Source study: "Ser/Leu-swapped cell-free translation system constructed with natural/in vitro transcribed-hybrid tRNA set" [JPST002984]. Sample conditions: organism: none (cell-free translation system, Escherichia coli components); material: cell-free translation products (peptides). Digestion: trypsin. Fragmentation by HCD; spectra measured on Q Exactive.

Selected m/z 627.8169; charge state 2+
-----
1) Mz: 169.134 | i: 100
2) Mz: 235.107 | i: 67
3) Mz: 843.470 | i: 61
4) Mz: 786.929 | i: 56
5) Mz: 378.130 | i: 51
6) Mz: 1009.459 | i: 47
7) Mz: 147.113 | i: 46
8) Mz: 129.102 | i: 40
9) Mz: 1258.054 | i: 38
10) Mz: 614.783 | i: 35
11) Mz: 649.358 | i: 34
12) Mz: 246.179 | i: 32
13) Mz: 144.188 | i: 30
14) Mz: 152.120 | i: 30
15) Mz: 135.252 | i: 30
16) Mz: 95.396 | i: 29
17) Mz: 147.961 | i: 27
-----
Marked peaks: y1+ (147.113), y2+ (246.179), b9+ (1009.459), y1-H2O+ (129.102)
Interpretation: YFDSPVGKDVK
Assignment confidence: 0.55
Measured neutral mass: 1253.619 Da